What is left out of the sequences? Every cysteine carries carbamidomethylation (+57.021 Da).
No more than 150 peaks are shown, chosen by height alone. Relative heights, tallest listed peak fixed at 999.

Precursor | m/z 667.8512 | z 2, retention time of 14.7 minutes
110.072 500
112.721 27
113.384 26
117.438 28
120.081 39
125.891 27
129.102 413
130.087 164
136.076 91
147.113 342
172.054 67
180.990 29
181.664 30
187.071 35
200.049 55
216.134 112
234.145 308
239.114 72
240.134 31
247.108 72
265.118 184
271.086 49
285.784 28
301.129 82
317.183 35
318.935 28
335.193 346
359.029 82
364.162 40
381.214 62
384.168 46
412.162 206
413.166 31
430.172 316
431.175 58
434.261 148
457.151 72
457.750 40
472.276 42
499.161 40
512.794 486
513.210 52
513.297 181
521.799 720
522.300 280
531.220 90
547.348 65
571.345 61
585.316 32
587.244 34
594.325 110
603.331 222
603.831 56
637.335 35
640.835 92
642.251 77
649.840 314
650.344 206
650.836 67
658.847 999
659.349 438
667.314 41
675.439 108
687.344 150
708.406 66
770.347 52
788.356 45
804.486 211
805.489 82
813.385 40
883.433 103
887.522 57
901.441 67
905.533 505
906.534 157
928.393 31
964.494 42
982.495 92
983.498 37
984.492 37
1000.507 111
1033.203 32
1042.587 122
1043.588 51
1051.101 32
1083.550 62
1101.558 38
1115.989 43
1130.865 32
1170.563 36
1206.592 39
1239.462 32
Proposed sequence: EYHTEKLVTSK (prob. 99%)
Modified residues: none
Molecular formula: C59H95N15O20
Calculated mass: 1333.6878 Da
Precursor error: +0.0 ppm
Intensity explained: 79%
Cleavages seen: 10 of 10
Protein: Fibrinogen alpha chain (FGA, P02671)
Residues: 427-437
Protein's organism: Homo sapiens
Observed mass: 1333.688 Da
Order not fixed by the main ion series: none
Fragment matches:
- precursor-H2O 2+, 658.847
- y9 2+, 521.799
- y8, 905.533
- H immonium, 110.072
- y9-H2O 2+, 512.794
- precursor-H2O 2+ iso1, 659.349
- y1-H2O, 129.102
- y3, 335.193
- y1, 147.113
- b3, 430.172
- y2, 234.145
- y9 2+ iso1, 522.300
- y10 2+, 603.331
- y7, 804.486
- b3-H2O, 412.162
- a2, 265.118
- y9-H2O 2+ iso1, 513.297
- y1-NH3, 130.087
- y8 iso1, 906.534
- y4, 434.261
- y9, 1042.587
- y2-H2O, 216.134
- b8, 1000.507
- y10-H2O 2+, 594.325
- y6, 675.439
- b7-H2O, 883.433
- b8-H2O, 982.495
- Y immonium, 136.076
- b4, 531.220
- int(YH), 301.129
- y7 iso1, 805.489
- b5-H2O, 642.251
- int(HT), 239.114
- b7, 901.441
- y5, 547.348
- b9-H2O, 1083.550
- b3 iso1, 431.175
- y8-H2O, 887.522
- y10 2+ iso1, 603.831
- b4-H2O, 513.210
- b6-H2O, 770.347
- y9 iso1, 1043.588
- b6, 788.356
- int(TEKL), 472.276
- b9, 1101.558
- b8-H2O iso1, 983.498
- y3-H2O, 317.183
- b3-H2O iso1, 413.166

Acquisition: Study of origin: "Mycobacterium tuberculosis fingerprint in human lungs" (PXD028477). The study's record names Homo sapiens and Mycobacterium tuberculosis H37Rv. EBC lyophilised; 35 µg protein in 5% SDS, TCEP/chloroacetamide, S-Trap trypsin digestion; nanoLC C18 50 cm, 60 min gradient, Q Exactive HF-X DDA top12 HCD; Mascot search against human and M. tuberculosis H37Rv. Sample details: material: exhaled breath condensate; extract: total protein, trypsin digest. For digestion, trypsin was used. Instrument of acquisition: Q Exactive HF-X.